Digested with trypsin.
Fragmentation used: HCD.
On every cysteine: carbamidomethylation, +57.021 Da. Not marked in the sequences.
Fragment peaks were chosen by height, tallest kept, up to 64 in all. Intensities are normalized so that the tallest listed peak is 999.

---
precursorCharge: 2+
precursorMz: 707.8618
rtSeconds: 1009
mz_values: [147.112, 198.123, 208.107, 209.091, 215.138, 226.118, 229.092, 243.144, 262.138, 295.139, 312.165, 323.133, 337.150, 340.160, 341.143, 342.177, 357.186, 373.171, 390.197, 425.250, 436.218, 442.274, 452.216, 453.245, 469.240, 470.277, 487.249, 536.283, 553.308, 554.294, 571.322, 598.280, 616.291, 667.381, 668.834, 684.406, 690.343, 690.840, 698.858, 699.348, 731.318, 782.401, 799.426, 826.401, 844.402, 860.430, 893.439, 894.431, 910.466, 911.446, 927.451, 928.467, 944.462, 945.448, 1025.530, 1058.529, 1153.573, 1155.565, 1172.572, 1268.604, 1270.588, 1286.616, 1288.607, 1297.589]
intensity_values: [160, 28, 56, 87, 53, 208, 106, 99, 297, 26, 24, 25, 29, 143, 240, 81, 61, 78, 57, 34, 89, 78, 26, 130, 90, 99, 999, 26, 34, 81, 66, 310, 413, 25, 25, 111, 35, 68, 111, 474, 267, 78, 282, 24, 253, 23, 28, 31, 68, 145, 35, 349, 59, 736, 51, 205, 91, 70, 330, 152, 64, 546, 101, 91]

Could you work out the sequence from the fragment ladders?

Neutral mass 1413.709 Da (precursor m/z 707.8618, 2+).

y ladder, starting at 19.018 for water plus a proton, read from the C-terminus:
y1 147.112: +128.094 = K
y2 262.138: +115.026 = D
y3 390.197: +128.059 = Q
y4 487.249: +97.052 = P
y5 616.291: +129.042 = possibly E
y6 731.318: +115.027 = D
y7 844.402: +113.084 = L/I
y8 945.448: +101.046 = T
y9 1058.529: +113.081 = L/I
y10 1172.572: +114.043 = N
y11 1286.616: +114.044 = N
Intact peptide (MH+) less the final y ion: 128.10 = K

b series read N-terminus first; origin at a proton (1.007):
b2 243.144: +242.137 = a gap that fits E + L/I, or K + N (order open)
b3 357.186: +114.042 = N
b5 571.322: +214.136 = a gap that fits L/I + T (order open)
b6 684.406: +113.084 = L/I
b7 799.426: +115.020 = D
b8 928.467: +129.041 = possibly E
b9 1025.530: +97.063 = P
b10 1153.573: +128.043 = Q
b11 1268.604: +115.031 = D
Spacing between the final b ion and MH+ minus water: 128.10 = K

From these steps alone: KNNLTLD{129.041}PQDK. Any L could be I.

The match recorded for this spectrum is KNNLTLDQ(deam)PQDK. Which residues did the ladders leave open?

The gap of 129.041 is Q(deam), calculated 129.043.
Its calculated mass is 1413.710 Da, and the precursor gives 1413.709.

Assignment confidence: high
Marked peaks:
147.112 y1
215.138 int. LT
226.118 b2-NH3
229.092 int. NN
243.144 b2
262.138 y2
340.160 b3-NH3
341.143 int. PQD
342.177 int. NNL
357.186 b3
373.171 y3-NH3
390.197 y3
453.245 b4-NH3
469.240 y4-H2O
487.249 y4
553.308 b5-H2O
554.294 b5-NH3
571.322 b5
598.280 y5-H2O
616.291 y5
667.381 b6-NH3
684.406 b6
698.858 precursor-H2O++
699.348 precursor-NH3++
731.318 y6
782.401 b7-NH3
799.426 b7
844.402 y7
910.466 b8-H2O
911.446 b8-NH3
928.467 b8
945.448 y8
1025.530 b9
1058.529 y9
1153.573 b10
1172.572 y10
1268.604 b11
1286.616 y11